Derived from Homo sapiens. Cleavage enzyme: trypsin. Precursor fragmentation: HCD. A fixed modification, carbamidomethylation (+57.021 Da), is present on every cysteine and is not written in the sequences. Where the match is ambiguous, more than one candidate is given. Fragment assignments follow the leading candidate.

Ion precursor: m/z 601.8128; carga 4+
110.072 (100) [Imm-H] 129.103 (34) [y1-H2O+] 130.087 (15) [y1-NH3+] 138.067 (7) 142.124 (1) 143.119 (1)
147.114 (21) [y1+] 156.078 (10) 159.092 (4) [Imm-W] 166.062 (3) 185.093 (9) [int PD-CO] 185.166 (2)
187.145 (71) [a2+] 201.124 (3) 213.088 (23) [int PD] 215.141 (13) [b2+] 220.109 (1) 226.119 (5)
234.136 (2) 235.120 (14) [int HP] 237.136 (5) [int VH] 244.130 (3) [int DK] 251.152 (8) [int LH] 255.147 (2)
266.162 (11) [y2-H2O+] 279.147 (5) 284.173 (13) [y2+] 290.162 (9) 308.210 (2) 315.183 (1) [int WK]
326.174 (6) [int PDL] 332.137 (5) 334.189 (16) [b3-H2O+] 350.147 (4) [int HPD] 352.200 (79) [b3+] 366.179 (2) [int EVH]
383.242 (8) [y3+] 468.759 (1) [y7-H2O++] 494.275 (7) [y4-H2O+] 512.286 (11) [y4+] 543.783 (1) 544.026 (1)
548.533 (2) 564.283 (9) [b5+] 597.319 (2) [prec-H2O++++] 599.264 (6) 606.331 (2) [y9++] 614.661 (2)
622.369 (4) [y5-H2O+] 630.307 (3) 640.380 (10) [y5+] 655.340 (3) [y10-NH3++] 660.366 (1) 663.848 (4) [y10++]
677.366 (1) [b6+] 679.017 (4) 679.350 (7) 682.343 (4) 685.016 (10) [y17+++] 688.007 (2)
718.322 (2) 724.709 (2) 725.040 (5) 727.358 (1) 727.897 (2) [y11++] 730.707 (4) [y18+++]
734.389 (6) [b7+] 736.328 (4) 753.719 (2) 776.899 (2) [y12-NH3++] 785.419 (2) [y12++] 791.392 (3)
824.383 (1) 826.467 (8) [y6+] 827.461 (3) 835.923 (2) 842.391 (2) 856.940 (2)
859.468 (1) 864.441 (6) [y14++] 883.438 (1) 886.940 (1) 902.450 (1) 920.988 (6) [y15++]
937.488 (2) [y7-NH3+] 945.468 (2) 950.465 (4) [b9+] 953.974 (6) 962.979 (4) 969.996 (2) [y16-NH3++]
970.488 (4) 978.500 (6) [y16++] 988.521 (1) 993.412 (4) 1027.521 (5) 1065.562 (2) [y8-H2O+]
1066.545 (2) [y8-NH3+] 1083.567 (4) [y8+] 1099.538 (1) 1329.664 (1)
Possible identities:
1. TLHPDLGTDKDKEQWKEVHK, probability 0.99
Monoisotopic mass: 2403.2183 Da | Matched intensity: 79% | Neutral mass: 2403.222 Da | Order not fixed by the main ion series: T1-L2, E13-Q14